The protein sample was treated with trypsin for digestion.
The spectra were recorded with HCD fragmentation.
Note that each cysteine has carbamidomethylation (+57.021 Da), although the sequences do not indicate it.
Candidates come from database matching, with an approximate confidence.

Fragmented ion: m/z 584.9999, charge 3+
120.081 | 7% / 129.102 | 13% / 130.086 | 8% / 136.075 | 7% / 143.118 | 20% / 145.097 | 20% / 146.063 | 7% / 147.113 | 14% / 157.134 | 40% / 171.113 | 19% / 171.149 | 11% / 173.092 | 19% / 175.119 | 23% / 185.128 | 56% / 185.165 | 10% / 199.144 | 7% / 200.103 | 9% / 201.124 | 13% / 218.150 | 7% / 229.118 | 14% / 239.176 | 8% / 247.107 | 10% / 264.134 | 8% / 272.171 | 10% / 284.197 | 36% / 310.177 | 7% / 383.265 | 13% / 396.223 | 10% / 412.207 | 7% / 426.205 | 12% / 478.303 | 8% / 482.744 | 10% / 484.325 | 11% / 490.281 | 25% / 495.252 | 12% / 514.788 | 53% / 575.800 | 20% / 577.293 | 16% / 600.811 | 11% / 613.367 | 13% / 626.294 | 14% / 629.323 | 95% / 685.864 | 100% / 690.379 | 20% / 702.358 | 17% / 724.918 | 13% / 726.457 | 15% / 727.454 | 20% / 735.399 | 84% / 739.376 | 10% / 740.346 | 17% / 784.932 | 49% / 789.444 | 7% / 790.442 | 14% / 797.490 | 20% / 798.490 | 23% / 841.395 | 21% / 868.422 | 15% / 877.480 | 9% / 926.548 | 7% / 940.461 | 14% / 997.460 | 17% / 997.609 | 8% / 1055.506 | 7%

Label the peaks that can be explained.
int(IG-CO): 143.118
a(2): 157.134
int(IG): 171.113
int(VV-CO): 171.149
y(1): 175.119
b(2): 185.128
int(VV): 199.144
b(3): 284.197
b(4): 383.265
y(4): 490.281
y(9)++: 514.788
y(11)++: 600.811
y(12)++: 629.323
y(13)++: 685.864
y(6): 702.358
y(14)++: 735.399
y(15)++: 784.932

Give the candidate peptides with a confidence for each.
ALVVIGGDGLRPDMALR (0.99)

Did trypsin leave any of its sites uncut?
It has none.

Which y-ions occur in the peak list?
y1, y4, y6, y9, y11, y12, y13, y14 and y15.